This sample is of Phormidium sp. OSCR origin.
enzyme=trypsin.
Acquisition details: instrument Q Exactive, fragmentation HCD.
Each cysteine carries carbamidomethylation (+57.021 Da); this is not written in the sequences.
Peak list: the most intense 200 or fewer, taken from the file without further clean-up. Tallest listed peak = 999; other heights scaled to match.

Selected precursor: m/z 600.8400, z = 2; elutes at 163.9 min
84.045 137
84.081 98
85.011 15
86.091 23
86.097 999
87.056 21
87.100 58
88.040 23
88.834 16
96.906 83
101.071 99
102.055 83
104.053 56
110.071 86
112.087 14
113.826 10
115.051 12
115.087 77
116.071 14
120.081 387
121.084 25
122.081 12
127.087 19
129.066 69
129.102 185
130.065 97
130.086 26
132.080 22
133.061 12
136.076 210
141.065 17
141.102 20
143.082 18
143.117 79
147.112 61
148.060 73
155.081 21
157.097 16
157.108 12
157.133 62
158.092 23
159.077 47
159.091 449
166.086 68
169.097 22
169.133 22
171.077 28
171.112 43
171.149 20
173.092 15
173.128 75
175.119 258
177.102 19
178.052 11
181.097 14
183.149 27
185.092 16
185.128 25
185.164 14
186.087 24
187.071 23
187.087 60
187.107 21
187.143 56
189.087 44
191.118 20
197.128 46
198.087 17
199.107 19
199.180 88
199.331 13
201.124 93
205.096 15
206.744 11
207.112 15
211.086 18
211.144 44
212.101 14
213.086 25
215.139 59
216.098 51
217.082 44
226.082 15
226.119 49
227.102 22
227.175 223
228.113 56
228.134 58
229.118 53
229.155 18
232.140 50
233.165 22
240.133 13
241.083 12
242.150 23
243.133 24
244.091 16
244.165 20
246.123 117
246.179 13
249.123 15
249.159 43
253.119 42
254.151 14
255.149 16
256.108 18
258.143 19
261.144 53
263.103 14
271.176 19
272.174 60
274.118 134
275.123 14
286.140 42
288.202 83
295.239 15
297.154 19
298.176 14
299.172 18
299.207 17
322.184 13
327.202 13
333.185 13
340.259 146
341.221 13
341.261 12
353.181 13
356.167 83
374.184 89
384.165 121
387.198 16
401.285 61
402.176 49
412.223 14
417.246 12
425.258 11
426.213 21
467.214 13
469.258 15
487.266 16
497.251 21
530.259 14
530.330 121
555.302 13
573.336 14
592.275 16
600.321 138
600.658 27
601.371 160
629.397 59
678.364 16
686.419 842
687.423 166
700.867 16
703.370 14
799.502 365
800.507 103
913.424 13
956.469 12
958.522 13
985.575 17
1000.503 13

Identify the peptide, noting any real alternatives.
{"GASWLGVELIR": "99%"}

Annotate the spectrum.
imm(E-H2O): 84.045
imm(L/I): 86.097
imm(L/I) 13C: 87.100
a2: 101.071
imm(E): 102.055
imm(R-NH3): 112.087
b2: 129.066
internal-GV-CO: 129.102
internal-AS-H2O: 141.065
internal-LG-CO: 143.117
internal-GV: 157.097
y1-H2O: 157.108
y1-NH3: 158.092
internal-AS: 159.077
imm(W): 159.091
internal-LG: 171.112
y1: 175.119
b3-H2O: 198.087
internal-LI-CO: 199.180
internal-VE-CO: 201.124
internal-EL-CO: 215.139
b3: 216.098
internal-LI: 227.175
internal-VE: 229.118
internal-EL: 243.133
internal-SW-CO: 246.123
internal-SW-H2O: 256.108
y2-NH3: 271.176
internal-SW: 274.118
internal-SW 13C: 275.123
internal-GVE: 286.140
y2: 288.202
a4: 374.184
b4-H2O: 384.165
y3: 401.285
b4: 402.176
b5-H2O: 497.251
y4: 530.330
y5: 629.397
y6: 686.419
y6 13C: 687.423
y7: 799.502
y7 13C: 800.507
y8: 985.575